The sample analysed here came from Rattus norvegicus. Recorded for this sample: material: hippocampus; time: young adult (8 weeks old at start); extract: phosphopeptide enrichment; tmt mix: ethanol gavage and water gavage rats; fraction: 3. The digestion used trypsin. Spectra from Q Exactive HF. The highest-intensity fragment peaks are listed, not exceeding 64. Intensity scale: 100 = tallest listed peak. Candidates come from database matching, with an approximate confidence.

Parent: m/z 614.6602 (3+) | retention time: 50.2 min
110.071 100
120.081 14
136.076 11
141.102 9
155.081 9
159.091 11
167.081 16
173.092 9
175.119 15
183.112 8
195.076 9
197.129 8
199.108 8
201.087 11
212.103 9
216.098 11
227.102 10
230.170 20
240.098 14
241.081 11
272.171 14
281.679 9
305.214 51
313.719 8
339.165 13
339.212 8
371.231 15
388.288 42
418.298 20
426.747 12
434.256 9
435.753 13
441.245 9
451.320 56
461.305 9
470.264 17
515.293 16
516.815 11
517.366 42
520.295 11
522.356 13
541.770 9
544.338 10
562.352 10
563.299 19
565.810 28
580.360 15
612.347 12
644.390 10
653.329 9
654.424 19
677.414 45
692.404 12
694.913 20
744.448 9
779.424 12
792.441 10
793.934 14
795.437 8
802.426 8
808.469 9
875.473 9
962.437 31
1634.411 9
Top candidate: (+304.21)-IVHSES(+79.97)QPEK(+304.21) - 75%; else (+304.21)-IVHS(+79.97)ESQPEK(+304.21) - 20%
Positional isomers that this scan does not fully resolve.
Observed mass: 1840.959 Da
Fragment ions, taking the likeliest candidate: 110.071 (H immonium) | 281.679 (y2-H2O 2+) | 305.214 (intact tag) | 339.212 (y3 2+) | 371.231 (b4 2+) | 418.298 (b1) | 426.747 (b5-H2O 2+) | 435.753 (b5 2+) | 451.320 (y1) | 470.264 (b6-H3PO4 2+) | 517.366 (b2) | 562.352 (y2-H2O) | 580.360 (y2) | 654.424 (b3) | 677.414 (y3)